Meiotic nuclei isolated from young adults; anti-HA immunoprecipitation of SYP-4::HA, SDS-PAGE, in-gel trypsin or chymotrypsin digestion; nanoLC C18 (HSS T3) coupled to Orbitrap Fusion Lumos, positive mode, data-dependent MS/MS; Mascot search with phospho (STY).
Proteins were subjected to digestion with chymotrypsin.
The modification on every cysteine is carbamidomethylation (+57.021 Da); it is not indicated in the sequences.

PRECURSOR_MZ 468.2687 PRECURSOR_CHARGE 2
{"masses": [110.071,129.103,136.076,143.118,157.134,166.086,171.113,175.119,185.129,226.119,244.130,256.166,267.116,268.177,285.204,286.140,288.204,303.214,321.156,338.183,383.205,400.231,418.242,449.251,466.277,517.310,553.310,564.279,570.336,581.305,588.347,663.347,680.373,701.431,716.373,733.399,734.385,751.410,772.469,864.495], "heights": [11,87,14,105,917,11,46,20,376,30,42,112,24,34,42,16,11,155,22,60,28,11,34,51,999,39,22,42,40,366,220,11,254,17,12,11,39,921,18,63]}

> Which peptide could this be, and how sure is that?
AIAVDKRY
Assignment confidence: very high, 99%
Competing matches: none close

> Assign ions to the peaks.
y2: 338.18
y3: 466.28
y4: 581.31
y5: 680.37
y6: 751.41
y7: 864.50
b2: 185.13
b3: 256.17
y2-NH3: 321.16
y3-NH3: 449.25
y4-NH3: 564.28
y5-NH3: 663.35
y6-H2O: 733.40
y6-NH3: 734.39
a2: 157.13
internal AV-CO: 143.12
internal AV: 171.11
internal DK: 244.13
internal KR: 285.20
internal AVD: 286.14
internal DKR: 400.23
immonium Y: 136.08